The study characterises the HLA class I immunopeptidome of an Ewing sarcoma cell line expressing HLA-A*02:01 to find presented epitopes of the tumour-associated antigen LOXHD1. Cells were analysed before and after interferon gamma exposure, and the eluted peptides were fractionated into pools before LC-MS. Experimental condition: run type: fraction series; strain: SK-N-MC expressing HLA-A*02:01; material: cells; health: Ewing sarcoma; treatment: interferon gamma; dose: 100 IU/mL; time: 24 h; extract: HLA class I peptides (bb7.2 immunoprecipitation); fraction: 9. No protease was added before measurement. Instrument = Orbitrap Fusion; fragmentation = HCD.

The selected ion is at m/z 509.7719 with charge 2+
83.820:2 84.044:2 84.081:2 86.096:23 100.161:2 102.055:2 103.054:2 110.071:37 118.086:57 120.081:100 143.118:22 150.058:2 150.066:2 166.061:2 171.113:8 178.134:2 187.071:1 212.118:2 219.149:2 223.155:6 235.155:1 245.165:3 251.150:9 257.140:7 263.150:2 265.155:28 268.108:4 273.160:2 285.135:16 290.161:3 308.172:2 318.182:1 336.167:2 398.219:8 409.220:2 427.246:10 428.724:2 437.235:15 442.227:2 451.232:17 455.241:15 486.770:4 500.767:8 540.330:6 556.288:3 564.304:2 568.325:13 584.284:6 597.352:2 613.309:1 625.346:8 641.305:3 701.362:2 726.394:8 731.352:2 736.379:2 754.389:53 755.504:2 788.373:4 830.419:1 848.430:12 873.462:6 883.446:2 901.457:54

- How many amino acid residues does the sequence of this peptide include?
  Its length is 9 residues.

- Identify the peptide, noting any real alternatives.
  GLFHLGEFV (0.99)

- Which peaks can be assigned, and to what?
  118.086 = y1, 265.155 = y2, 564.304 = y5, 701.362 = y6, 848.430 = y7, 171.113 = b2, 318.182 = b3, 455.241 = b4, 568.325 = b5, 625.346 = b6, 754.389 = b7, 901.457 = b8, 451.232 = b8^2, 830.419 = y7-H2O, 736.379 = b7-H2O, 883.446 = b8-H2O, 442.227 = b8-H2O^2, 143.118 = a2, 427.246 = a4, 540.330 = a5, 597.352 = a6, 726.394 = a7, 873.462 = a8, 500.767 = p-H2O^2, 187.071 = internal GE, 223.155 = internal HL-CO, 251.150 = internal HL, 257.140 = internal FH-CO, 285.135 = internal FH, 308.172 = internal HLG, 398.219 = internal LFH, 84.044 = imm. E-H2O, 86.096 = imm. L/I, 102.055 = imm. E, 110.071 = imm. H, 120.081 = imm. F